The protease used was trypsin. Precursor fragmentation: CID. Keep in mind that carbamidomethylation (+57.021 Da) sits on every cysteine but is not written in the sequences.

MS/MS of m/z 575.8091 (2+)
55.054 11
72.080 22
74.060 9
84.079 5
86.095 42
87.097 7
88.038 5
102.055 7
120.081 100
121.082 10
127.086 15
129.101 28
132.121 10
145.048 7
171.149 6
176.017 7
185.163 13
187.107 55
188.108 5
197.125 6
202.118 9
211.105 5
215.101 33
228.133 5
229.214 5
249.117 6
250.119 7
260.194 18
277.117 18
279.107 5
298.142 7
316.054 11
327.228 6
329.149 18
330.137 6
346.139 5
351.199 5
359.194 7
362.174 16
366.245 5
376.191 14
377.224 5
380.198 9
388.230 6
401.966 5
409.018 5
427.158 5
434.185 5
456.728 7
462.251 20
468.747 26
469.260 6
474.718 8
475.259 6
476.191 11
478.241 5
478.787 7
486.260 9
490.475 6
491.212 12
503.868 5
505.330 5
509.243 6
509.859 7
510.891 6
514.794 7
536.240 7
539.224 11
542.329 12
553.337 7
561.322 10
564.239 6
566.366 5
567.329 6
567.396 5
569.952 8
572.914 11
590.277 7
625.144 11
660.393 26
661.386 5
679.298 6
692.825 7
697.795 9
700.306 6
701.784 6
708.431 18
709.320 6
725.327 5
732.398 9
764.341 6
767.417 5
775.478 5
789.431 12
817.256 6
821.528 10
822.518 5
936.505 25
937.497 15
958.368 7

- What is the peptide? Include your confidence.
    DVFEVVSDLK, 0.90

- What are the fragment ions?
  immonium F = 120.081 | a2 = 187.107 | immonium L/I = 86.095 | b2 = 215.101 | y1-H2O = 129.101 | y6 = 660.393 | y8++ = 468.747 | y8 = 936.505 | immonium V = 72.080 | y4 = 462.251 | y2 = 260.194 | b3 = 362.174 | y7 = 789.431 | b4 = 491.212 | y5 = 561.322 | b5 = 590.277 | immonium L/I M+1 = 87.097 | immonium E = 102.055 | a1 = 88.038

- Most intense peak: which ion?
  At m/z 120.081 the ion is immonium F, which denotes the immonium ion of phenylalanine.